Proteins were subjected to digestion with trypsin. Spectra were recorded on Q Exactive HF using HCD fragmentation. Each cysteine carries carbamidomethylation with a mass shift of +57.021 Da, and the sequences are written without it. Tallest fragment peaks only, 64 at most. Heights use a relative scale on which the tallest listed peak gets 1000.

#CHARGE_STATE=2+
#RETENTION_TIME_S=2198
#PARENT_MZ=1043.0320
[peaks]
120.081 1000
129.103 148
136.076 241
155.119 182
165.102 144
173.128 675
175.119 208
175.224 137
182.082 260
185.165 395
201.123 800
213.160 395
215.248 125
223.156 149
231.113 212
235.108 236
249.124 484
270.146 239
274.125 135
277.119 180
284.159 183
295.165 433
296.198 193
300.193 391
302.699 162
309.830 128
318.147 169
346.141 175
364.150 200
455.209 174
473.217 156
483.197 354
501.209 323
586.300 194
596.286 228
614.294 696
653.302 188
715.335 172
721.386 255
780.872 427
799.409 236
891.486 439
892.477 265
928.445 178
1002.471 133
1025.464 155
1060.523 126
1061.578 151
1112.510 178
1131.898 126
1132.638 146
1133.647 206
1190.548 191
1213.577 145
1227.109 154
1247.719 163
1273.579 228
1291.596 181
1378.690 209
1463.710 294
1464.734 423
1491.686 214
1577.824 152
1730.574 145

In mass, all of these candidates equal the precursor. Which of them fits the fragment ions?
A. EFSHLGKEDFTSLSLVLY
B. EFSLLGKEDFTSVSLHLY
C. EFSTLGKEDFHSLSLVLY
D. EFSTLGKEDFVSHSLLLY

Select A (EFSHLGKEDFTSLSLVLY). Ion types: b and y; matched: 10 for A, 4 for B, 6 for C and 4 for D.

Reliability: 0.99
Peak annotations:
* 182.082 = y1+
* 295.165 = y2+
* 277.119 = b2+
* 364.150 = b3+
* 501.209 = b4+
* 614.294 = b5+
* 799.409 = b7+
* 928.445 = b8+
* 1190.548 = b10+
* 1291.596 = b11+
* 346.141 = b3-H2O+
* 483.197 = b4-H2O+
* 596.286 = b5-H2O+
* 653.302 = b6-H2O+
* 1025.464 = b9-H2O+
* 1273.579 = b11-H2O+
* 780.872 = b14-H2O++
* 249.124 = a2+
* 473.217 = a4+
* 586.300 = a5+
* 173.128 = internal SL-CO
* 185.165 = internal LV-CO
* 201.123 = internal SL
* 213.160 = internal LV
* 235.108 = internal FS
* 300.193 = internal SLV
* 120.081 = imm F
* 136.076 = imm Y